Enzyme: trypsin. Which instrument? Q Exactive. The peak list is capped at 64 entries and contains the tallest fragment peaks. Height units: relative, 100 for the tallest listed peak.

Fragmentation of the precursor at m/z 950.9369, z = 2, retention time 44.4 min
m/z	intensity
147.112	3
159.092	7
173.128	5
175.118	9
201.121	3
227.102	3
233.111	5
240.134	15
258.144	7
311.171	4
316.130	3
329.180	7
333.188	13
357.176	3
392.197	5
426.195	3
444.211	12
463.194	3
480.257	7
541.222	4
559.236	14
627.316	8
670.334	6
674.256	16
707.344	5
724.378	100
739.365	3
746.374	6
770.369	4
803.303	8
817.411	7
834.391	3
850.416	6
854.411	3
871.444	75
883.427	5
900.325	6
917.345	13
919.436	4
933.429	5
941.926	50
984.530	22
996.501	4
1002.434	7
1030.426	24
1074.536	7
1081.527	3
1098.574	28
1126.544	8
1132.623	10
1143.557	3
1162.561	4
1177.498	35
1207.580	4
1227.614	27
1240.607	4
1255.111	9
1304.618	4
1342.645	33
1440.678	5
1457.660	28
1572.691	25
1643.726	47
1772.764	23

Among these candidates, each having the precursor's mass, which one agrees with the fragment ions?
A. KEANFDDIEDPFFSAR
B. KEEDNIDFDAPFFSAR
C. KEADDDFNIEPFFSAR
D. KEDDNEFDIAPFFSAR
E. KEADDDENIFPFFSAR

Selected: E, KEADDDENIFPFFSAR. b and y ions matched: 13 for A, 9 for B, 17 for C, 10 for D and 23 for E.

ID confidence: confident
Peak annotations:
y1	175.118
b2-H2O	240.134
b2	258.144
b3-H2O	311.171
b3	329.180
y3	333.188
int. ENI	357.176
int. FPF	392.197
b4-H2O	426.195
b4	444.211
y4	480.257
b5-H2O	541.222
b5	559.236
y5	627.316
b6	674.256
y6-NH3	707.344
y6	724.378
b7	803.303
y7-NH3	854.411
y7	871.444
b8-NH3	900.325
b8	917.345
precursor-H2O++	941.926
y8	984.530
a9	1002.434
b9	1030.426
y9-NH3	1081.527
y9	1098.574
b10	1177.498
y10	1227.614
y11	1342.645
y12	1457.660
y13	1572.691
y14	1643.726
y15	1772.764